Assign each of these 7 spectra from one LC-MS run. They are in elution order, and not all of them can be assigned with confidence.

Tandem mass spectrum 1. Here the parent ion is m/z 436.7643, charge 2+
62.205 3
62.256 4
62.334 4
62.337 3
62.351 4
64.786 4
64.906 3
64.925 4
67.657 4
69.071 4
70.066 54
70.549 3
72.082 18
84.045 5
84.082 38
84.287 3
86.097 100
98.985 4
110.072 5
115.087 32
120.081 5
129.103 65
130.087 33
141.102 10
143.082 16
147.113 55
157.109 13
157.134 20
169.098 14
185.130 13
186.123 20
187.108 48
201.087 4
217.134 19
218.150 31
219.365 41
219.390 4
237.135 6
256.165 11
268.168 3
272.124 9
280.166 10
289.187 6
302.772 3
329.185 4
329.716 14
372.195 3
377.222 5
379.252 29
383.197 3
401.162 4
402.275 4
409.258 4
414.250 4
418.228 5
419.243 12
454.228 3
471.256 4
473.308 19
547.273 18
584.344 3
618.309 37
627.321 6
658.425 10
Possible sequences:
1. DVK[+57.0215]ALAAK - 75%
2. another sequence or form - 25%
Peak labels: y1+ at 147.113, y2+ at 218.150, y3+ at 289.187, y4+ at 402.275, y5+ at 473.308, y6+ at 658.425, y6++ at 329.716, y7++ at 379.252, b4+ at 471.256, b5+ at 584.344, y1-H2O+ at 129.103, y1-NH3+ at 130.087, b3-NH3+ at 383.197, b4-NH3+ at 454.228, a2+ at 187.108, int ALA at 256.165, Imm-V at 72.082, Imm-K-NH3 at 84.082, Imm-L/I at 86.097

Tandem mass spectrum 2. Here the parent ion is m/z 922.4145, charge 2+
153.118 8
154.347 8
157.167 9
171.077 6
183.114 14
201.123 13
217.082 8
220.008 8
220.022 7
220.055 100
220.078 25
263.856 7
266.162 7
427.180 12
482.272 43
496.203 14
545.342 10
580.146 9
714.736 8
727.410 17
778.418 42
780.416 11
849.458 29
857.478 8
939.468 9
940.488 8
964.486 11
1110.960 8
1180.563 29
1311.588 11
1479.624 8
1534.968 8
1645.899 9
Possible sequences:
1. EVDTSMDTDAPAQPTHK via the M+1 peak - 90%
Mods: none
Cleavages seen: 6 of 16
Species: Drosophila melanogaster
Peak labels: y4+ at 482.272, y7+ at 778.418, y8+ at 849.458, y9+ at 964.486, y11+ at 1180.563, y12+ at 1311.588, y2-H2O+ at 266.162, b4-H2O+ at 427.180, a2+ at 201.123

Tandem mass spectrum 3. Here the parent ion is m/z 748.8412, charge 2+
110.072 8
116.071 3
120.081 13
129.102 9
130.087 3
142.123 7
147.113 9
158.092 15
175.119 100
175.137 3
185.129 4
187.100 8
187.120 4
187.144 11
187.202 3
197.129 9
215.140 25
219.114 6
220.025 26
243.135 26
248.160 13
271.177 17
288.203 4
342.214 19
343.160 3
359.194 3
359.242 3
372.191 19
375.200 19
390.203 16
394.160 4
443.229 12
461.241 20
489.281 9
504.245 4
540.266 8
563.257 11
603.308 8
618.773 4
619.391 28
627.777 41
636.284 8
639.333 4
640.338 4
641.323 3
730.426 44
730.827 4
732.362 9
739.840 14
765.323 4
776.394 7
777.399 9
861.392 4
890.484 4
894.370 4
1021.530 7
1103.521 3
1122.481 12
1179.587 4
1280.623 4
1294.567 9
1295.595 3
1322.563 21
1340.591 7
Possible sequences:
1. IEELEEEVEAER, carrying a sodium ion in place of a proton (+21.982 Da) at an undetermined site - 90%
Peak labels: y1+ at 175.119, y3+ at 375.200, y4+ at 504.245, y5+ at 603.308, y6+ at 732.362, y7+ at 861.392, y9+ at 1103.521, y10++ at 627.777, b2+ at 243.135, b3+ at 394.160, b5+ at 636.284, b6+ at 765.323, b7+ at 894.370, b9+ at 1122.481, b11+ at 1322.563, y1-NH3+ at 158.092, y10-H2O++ at 618.773, a2+ at 215.140, a11+ at 1294.567, precursor-H2O++ at 739.840

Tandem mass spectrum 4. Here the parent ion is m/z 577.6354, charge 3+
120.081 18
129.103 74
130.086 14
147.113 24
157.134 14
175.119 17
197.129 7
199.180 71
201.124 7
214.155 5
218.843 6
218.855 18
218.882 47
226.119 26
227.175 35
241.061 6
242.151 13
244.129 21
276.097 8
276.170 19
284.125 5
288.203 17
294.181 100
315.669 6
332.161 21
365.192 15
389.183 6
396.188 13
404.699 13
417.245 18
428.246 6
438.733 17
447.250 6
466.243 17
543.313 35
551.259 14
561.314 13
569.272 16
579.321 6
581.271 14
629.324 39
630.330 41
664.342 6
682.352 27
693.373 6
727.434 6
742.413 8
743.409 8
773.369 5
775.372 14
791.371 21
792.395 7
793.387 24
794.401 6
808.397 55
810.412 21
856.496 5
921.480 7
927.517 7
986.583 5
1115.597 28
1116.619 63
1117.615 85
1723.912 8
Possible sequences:
1. LNHTLNDLQIGW[+31.9898]FK - 90%
Mods: dioxidation on W12
Precursor mass error: +3.2 ppm
Cleavages seen: 10 of 13
Species: Drosophila melanogaster
Peak labels: y1+ at 147.113, y2+ at 294.181, y4+ at 569.272, y5+ at 682.352, y6+ at 810.412, b3+ at 365.192, b4+ at 466.243, b5+ at 579.321, b6+ at 693.373, b7+ at 808.397, b7++ at 404.699, b8+ at 921.480, y1-H2O+ at 129.103, y1-NH3+ at 130.086, y2-H2O+ at 276.170, y4-H2O+ at 551.259, y6-NH3+ at 793.387, b5-H2O+ at 561.314, b7-NH3+ at 791.371, b7-NH3++ at 396.188, int IGW[+31.9898] at 389.183, Imm-F at 120.081

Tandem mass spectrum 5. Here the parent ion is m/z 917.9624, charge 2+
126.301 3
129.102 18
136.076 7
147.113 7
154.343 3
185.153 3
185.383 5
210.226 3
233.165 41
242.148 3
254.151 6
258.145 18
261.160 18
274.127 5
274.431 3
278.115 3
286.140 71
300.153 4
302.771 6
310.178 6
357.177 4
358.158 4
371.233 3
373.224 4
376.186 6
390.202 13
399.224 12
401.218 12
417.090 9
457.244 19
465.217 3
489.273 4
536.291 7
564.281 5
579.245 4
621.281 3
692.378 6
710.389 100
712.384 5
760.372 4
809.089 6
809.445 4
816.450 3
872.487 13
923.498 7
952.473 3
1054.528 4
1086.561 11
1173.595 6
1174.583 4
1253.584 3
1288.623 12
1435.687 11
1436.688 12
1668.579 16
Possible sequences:
1. DGLLFDSYNVPGVFYK via the M+1 peak - 99%
Mods: none
Cleavages seen: 10 of 15
Species: Drosophila melanogaster
Peak labels: y1+ at 147.113, y2+ at 310.178, y3+ at 457.244, y6+ at 710.389, y8+ at 923.498, y9+ at 1086.561, y10+ at 1173.595, y11+ at 1288.623, y12+ at 1435.687, b3+ at 286.140, b4+ at 399.224, y1-H2O+ at 129.102, a3+ at 258.145, int LF-CO at 233.165, int VPG at 254.151, int LF at 261.160, int YN at 278.115, int LFD at 376.186, int PGVF at 401.218, int LLFD at 489.273, int PGVFY at 564.281, Imm-Y at 136.076, y12+ M+1 at 1436.688

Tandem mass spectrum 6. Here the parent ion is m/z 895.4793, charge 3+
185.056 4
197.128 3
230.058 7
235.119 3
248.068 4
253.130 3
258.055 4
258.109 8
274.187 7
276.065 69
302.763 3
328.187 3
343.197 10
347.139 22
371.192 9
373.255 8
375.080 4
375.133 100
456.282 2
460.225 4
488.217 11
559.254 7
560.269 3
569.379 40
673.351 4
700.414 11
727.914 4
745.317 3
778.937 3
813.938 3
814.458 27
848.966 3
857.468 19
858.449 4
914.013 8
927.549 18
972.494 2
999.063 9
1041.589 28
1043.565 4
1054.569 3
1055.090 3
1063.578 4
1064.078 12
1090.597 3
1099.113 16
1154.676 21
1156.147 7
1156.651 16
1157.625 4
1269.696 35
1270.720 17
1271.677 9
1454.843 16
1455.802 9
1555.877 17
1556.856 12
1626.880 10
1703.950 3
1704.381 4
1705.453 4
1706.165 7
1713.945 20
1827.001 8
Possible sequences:
1. C[+57.0215]DVIAEGIISATK[+57.0215]DLNLNMPVVVR - 90%
Mods: carbamidomethylation on C1 and carbamidomethylation on K13
Precursor mass error: +4.6 ppm
Cleavages seen: 20 of 23
Species: Drosophila melanogaster
Peak labels: y2+ at 274.187, y3+ at 373.255, y5+ at 569.379, y6+ at 700.414, y7+ at 814.458, y8+ at 927.549, y9+ at 1041.589, y10+ at 1154.676, y11+ at 1269.696, y12++ at 727.914, y13+ at 1555.877, y14+ at 1626.880, y14++ at 813.938, y15+ at 1713.945, y15++ at 857.468, y16+ at 1827.001, y16++ at 914.013, y18++ at 999.063, y19++ at 1063.578, y20++ at 1099.113, b2+ at 276.065, b3+ at 375.133, b4+ at 488.217, b5+ at 559.254, b7+ at 745.317, y15-NH3++ at 848.966, y19-H2O++ at 1054.569, y19-NH3++ at 1055.090, y20-NH3++ at 1090.597, b2-H2O+ at 258.055, a2+ at 248.068, a3+ at 347.139, a4+ at 460.225, int PV at 197.128, int AEG at 258.109, int DVI at 328.187, int IAEG at 371.192

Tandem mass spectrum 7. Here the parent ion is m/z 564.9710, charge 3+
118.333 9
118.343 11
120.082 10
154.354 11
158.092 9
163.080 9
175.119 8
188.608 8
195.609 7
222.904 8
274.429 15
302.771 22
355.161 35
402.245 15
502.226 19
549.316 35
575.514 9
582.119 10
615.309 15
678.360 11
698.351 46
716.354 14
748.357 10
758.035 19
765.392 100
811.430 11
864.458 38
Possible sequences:
1. PQEFLTIVSEFLNR - 99%
Mods: none
Precursor mass error: +1.7 ppm
Cleavages seen: 10 of 13
Peak labels: y1+ at 175.119, y3+ at 402.245, y4+ at 549.316, y5+ at 678.360, y6+ at 765.392, y7+ at 864.458, b3+ at 355.161, b4+ at 502.226, b5+ at 615.309, b6+ at 716.354, y1-NH3+ at 158.092, y6-NH3+ at 748.357, b6-H2O+ at 698.351, b7-H2O+ at 811.430, Imm-F at 120.082

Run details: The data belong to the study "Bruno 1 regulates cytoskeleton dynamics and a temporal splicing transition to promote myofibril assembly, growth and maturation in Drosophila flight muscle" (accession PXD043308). The sample was prepared from Drosophila melanogaster. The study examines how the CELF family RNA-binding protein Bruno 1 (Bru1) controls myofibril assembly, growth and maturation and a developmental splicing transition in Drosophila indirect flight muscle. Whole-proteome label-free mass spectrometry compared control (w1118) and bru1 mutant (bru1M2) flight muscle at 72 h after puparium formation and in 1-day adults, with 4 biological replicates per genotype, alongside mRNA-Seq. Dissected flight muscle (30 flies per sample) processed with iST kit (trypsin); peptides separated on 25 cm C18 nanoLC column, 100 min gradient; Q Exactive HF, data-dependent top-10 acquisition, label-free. Experimental condition: material: flight muscle. The digestion used trypsin. Spectra were acquired by HCD fragmentation; the instrument was Q Exactive HF.